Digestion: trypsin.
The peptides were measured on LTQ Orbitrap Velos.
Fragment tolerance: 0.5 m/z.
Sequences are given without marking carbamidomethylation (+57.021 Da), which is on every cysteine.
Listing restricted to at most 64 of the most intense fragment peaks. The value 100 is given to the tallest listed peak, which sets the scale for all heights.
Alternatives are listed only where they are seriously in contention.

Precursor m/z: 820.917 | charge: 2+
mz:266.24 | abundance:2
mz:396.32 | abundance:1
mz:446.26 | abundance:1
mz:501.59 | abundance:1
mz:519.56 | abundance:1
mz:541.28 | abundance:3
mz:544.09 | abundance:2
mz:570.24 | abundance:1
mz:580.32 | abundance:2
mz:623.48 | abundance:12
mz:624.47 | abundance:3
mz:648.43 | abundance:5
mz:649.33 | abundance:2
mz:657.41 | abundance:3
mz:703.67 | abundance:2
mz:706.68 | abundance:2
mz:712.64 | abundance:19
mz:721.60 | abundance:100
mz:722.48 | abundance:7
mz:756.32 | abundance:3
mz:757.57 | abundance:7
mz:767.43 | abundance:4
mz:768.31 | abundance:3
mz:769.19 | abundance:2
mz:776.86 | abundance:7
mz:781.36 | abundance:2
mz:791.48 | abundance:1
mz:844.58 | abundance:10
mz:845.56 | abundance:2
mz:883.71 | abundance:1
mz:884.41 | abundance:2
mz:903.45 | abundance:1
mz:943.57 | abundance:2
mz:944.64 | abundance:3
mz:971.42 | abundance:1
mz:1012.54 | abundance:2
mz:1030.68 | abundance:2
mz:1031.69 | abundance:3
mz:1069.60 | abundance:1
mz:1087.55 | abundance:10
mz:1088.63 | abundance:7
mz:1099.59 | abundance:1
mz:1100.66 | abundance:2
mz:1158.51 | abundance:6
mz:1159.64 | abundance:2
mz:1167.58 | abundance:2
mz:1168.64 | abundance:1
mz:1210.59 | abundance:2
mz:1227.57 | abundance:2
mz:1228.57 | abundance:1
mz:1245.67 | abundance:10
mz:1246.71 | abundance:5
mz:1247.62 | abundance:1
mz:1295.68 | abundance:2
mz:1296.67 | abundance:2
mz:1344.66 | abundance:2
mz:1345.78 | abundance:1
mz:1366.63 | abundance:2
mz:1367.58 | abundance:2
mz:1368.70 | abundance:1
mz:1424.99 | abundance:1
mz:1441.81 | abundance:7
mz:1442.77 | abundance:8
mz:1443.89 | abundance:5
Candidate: AQPVSAGSVSSEHEKK
ID confidence: near certain
Modified residues: none | Theoretical neutral mass: 1639.8166 Da | Matched intensity: 69% | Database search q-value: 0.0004 | Order not shown by the fragments: A1-Q2, S8-V9, S11-E12, H13-K16
Matched peaks:
* 541.28 = y4
* 623.48 = y12^2+
* 712.64 = y14-18^2+
* 721.60 = y14^2+
* 757.57 = y6
* 844.58 = y7
* 845.56 = y7 13C
* 884.41 = b10
* 1030.68 = y9
* 1087.55 = y10
* 1088.63 = y10 13C
* 1100.66 = b12
* 1158.51 = y11
* 1159.64 = y11 13C
* 1245.67 = y12
* 1246.71 = y12 13C
* 1344.66 = y13
* 1345.78 = y13 13C
* 1441.81 = y14
* 1442.77 = y14 13C